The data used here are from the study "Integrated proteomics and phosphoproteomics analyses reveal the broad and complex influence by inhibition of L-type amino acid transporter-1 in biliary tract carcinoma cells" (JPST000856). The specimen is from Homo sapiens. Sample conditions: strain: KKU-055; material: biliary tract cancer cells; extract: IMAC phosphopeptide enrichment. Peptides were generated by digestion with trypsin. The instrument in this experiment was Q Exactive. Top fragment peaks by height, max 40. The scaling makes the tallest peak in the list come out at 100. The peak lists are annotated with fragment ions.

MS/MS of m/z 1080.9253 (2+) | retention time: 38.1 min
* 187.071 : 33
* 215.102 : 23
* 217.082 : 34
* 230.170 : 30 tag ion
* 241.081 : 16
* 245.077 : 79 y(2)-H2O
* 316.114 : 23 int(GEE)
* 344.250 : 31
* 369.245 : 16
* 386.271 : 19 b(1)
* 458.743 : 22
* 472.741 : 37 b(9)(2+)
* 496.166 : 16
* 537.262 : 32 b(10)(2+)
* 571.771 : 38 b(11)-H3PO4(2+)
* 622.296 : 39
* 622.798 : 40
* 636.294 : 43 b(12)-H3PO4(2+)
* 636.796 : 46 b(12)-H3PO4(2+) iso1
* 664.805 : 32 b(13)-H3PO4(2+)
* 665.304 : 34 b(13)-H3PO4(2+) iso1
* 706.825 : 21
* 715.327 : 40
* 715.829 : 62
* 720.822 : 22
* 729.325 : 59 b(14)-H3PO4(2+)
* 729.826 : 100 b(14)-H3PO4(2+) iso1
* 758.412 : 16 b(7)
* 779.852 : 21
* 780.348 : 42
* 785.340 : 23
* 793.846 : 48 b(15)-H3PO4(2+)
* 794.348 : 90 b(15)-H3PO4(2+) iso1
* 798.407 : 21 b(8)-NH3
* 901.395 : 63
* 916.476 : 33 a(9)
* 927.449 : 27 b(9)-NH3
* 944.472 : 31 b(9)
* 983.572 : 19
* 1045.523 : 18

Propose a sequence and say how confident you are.
(+229.16)-RGGGSGGGEES(+79.97)EGEEVDED (high)

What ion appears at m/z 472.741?
Identity of m/z 472.741: b(9)(2+) - the first 9 residues (RGGGSGGGE), charge 2+.

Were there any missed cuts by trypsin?
Uncut after R1; total 1.

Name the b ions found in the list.
b1, b7, b9 and b10.